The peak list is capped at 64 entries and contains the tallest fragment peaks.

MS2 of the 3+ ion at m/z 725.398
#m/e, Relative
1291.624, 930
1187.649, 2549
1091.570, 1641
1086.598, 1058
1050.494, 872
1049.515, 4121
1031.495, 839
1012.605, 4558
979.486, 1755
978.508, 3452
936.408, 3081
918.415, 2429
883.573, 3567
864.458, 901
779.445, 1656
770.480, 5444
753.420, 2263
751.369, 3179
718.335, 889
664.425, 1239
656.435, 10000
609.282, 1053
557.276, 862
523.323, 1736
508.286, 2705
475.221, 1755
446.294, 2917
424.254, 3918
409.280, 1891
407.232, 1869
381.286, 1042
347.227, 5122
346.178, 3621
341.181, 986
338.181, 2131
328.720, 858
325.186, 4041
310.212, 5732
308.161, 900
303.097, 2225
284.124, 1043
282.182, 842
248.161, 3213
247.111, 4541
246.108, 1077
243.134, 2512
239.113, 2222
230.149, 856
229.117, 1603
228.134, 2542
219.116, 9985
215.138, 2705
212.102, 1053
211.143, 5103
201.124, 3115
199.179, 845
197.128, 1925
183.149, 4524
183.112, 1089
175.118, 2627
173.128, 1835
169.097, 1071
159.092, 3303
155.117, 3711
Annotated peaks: 248.161 -> y2+, 347.227 -> y3+, 446.294 -> y4+, 656.435 -> y6+, 328.720 -> y6++, 770.480 -> y7+, 883.573 -> y8+, 1012.605 -> y9+, 247.111 -> b2+, 346.178 -> b3+, 475.221 -> b4+, 718.335 -> b6+, 936.408 -> b8+, 1049.515 -> b9+, 1291.624 -> b11+, 230.149 -> y2-H2O+, 215.138 -> y4-NH3++, 183.112 -> b2-CH4SO+, 282.182 -> b3-CH4SO+, 918.415 -> b8-H2O+, 1031.495 -> b9-H2O+, 751.369 -> b13-NH3++, 219.116 -> a2+, 173.128 -> internal SL-CO, 183.149 -> internal PL-CO, 201.124 -> internal SL, 211.143 -> internal PL, 212.102 -> internal NP, 228.134 -> internal IN, 229.117 -> internal VE, 243.134 -> internal LE, 310.212 -> internal PLV, 325.186 -> internal INP, 409.280 -> internal PLVV, 424.254 -> internal NPLV
Peptide call: M[+15.9949]VVEKDMSLLEINPLVVTK
Confidence: 0.99
Other possibilities: nothing close
PTMs: oxidation on M1
Calculated mass: 2173.1738 Da
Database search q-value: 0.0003
Measured neutral mass: 2173.172 Da
Order not shown by the fragments: M1-V2, K5-D6, M7-S8, P14-L15, T18-K19

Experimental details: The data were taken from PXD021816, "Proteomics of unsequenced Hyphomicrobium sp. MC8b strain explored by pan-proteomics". The specimen is from Hyphomicrobium sp. MC8b. The sample: strain: MC8b; material: cells; medium: mineral minimal medium; time: exponential phase; genome: PRJEB40967. Peptides were produced with trypsin as the protease. Instrument of acquisition: Q Exactive HF.